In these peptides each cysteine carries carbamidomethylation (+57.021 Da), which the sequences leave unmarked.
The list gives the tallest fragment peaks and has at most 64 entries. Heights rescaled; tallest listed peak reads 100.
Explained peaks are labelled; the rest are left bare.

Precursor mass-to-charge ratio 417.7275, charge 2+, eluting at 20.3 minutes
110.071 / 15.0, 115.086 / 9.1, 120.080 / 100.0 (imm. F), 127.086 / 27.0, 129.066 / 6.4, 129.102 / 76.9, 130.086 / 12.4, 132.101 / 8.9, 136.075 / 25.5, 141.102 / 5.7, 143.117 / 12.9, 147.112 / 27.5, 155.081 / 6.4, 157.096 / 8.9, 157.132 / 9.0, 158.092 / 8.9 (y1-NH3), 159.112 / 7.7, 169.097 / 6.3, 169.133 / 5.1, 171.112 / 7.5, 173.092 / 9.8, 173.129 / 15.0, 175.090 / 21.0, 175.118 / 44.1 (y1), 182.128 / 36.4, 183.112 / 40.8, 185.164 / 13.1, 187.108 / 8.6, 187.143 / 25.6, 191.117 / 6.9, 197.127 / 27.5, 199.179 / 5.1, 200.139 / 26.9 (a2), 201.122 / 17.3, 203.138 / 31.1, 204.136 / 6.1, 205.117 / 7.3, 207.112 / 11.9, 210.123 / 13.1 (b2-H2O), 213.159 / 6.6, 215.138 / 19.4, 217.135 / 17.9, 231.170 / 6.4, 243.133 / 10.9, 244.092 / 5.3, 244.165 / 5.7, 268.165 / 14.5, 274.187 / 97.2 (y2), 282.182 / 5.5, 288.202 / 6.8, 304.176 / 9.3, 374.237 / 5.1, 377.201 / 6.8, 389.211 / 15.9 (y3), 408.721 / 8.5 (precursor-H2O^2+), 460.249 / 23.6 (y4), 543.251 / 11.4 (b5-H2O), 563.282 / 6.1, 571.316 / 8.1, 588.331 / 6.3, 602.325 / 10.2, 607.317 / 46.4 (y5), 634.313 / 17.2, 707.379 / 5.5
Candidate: QVFADVR [almost certain]
PTMs: none
Monoisotopic mass: 833.4396 Da
Precursor error: +1.1 ppm
Bonds covered: 5 of 6
Residues whose order the peaks leave open: Q1-V2

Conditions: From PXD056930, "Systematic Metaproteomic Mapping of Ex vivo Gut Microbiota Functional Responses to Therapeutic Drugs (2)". Sample details: organism: human gut metagenome; material: feces (ex vivo cultured gut microbiota). The protein sample was treated with trypsin for digestion. Which instrument and fragmentation? Orbitrap Exploris 480 and HCD.